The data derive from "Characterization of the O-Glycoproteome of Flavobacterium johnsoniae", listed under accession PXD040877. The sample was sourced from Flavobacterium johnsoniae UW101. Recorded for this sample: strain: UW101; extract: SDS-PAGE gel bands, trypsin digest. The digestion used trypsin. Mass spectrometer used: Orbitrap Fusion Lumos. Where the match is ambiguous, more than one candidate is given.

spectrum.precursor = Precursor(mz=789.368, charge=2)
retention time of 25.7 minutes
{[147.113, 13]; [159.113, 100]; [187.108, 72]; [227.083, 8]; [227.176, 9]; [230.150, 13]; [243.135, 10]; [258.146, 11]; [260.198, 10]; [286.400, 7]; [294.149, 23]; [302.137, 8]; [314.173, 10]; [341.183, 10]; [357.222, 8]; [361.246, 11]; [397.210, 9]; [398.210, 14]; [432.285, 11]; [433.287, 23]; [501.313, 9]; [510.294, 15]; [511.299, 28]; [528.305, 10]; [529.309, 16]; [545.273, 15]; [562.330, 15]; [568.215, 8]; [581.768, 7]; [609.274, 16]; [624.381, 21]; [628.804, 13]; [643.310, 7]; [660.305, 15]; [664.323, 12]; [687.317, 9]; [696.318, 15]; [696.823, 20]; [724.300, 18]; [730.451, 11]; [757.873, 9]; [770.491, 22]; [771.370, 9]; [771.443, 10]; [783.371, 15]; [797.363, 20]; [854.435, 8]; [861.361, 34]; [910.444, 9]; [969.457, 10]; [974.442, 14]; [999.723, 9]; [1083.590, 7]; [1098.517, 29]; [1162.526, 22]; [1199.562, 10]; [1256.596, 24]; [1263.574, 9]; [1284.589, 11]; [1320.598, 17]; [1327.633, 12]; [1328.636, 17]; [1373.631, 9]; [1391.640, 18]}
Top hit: SVAGTSTLHDWEM(ox)K - 99%
Calculated mass: 1576.7192 Da; Bond coverage: 10 of 13; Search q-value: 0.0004; Source protein: Lipid/polyisoprenoid-binding YceI-like domain-containing protein (Fjoh_1780, A5FJ04); Location: 40-53; Protein's organism: Flavobacterium johnsoniae; Residues whose order the peaks leave open: S1-V2, S6-T7, W11-E12
Assignments: y1 147.11, a2 159.11, b2 187.11, a3 230.15, b3 258.15, y2 294.15, b5-H2O 398.21, y4-CH4SO 545.27, HDWE internal 568.22, y9^2 581.77, y4 609.27, y5-CH4SO 660.31, y12-CH4SO^2 664.32, y12-H2O^2 687.32, y12^2 696.32, y12^2 13C 696.82, y5 724.30, y6-CH4SO 797.36, b9 854.44, y6 861.36, y7-CH4SO 910.44, b10 969.46, y7 974.44, y9 1162.53, a12 1256.60, y10 1263.57, b12 1284.59, y11 1320.60, y12-CH4SO 1327.63, y12-CH4SO 13C 1328.64, y12-H2O 1373.63, y12 1391.64